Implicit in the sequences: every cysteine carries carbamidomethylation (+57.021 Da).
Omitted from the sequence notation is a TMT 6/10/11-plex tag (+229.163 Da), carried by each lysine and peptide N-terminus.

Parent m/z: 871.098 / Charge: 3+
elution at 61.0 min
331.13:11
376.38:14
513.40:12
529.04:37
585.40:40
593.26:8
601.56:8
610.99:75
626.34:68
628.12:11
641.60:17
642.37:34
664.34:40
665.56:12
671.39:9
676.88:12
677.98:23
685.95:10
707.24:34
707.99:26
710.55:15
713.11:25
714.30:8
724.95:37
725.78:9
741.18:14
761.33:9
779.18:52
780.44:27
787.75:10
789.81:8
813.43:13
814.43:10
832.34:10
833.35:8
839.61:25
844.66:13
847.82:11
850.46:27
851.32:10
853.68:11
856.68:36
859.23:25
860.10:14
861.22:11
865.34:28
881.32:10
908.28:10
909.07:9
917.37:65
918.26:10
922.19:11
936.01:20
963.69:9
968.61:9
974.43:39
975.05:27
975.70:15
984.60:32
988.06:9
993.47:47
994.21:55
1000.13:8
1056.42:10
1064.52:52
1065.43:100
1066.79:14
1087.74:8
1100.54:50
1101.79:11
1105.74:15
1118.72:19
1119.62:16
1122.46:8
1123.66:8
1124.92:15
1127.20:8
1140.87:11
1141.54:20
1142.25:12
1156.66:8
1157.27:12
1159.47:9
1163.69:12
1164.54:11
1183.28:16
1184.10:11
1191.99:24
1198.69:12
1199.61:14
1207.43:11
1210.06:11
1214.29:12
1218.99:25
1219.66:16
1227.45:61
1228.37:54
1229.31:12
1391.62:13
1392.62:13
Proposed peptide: TAFDDAIAELDTLNEDSYK + a sodium ion in place of a proton (+21.982 Da) (site open)
Confidence: 0.90
Alternative assignments: none
Protein: 14-3-3 protein gamma (YWHAG, P61981)
Protein positions: 199-217
Taxon: Homo sapiens
Fragment matches: 376.38 is y1, 626.34 is y3, 741.18 is y4, 610.99 is y8²⁺, 724.95 is y10²⁺, 917.37 is y14²⁺, 974.43 is y15²⁺, 1105.74 is y17²⁺, 331.13 is b1, 664.34 is b4, 779.18 is b5, 850.46 is b6, 1163.69 is b9, 1391.62 is b11, 936.01 is b15²⁺, 993.47 is b16²⁺, 1118.72 is b18²⁺, 761.33 is b5-H2O, 832.34 is b6-H2O, 984.60 is b16-H2O²⁺, 865.34 is parent-H2O³⁺, 851.32 is b6 isotope, 1164.54 is b9 isotope, 1392.62 is b11 isotope

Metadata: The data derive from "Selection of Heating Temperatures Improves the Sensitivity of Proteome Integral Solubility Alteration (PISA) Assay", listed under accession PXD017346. Species of origin: Homo sapiens. Digest: trypsin. Acquisition details: instrument Orbitrap Fusion, fragmentation CID. The fragment scans are low resolution (about ±0.5 m/z).